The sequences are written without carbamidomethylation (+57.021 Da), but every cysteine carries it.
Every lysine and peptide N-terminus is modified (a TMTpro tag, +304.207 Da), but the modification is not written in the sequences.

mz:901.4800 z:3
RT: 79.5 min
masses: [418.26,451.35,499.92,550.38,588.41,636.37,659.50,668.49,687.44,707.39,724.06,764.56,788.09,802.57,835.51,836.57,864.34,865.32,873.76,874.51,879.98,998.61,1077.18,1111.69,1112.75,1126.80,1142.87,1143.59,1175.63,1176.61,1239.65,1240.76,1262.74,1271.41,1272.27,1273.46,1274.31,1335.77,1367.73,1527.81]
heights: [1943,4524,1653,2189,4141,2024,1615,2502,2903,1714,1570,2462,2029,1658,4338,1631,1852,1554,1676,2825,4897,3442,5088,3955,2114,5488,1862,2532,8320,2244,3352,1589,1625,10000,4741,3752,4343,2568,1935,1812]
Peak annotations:
y1 451.35
y2 550.38
y3 687.44
y4 802.57
y7 1175.63
y7++ 588.41
y8 1335.77
y8++ 668.49
y16++ 1142.87
b1 418.26
b3 636.37
b4 707.39
b5 835.51
b6++ 499.92
b7 1111.69
b8 1239.65
b9 1367.73
b10 1527.81
b10++ 764.56
b15++ 1077.18
b16++ 1126.80
y8-H2O++ 659.50
b6 or y13++ 998.61
b5 M+1 836.57
b7 M+1 1112.75
y7 M+1 1176.61
b8 M+1 1240.76
Candidates, best first: {"IAFAQYLQQCPFEDHVK": "99%"}
Mods: only the fixed ones; Molecular formula: C112[13C]14H190N26[15N]4O33S; Theoretical neutral mass: 2701.4183 Da; Bonds covered: 13 of 16; From protein: Albumin (ALB, P02768); Protein's organism: Homo sapiens; Cleavage: one end was not made by the enzyme; Stretches of unproven order: A2-F3, P11-E13

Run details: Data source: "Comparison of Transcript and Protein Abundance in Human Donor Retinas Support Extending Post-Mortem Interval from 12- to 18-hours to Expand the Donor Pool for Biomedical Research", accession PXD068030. The material is from Homo sapiens. Sample details: material: retina (macular punch inferior to fovea); mixed in multiplex: post-mortem interval 12 h and 18 h, 7 donors; fraction: high pH fraction 33% acetonitrile. Peptides were generated by digestion with trypsin. Acquisition: CID on Orbitrap Eclipse. Fragment masses are of low resolution, good to about 0.5 m/z.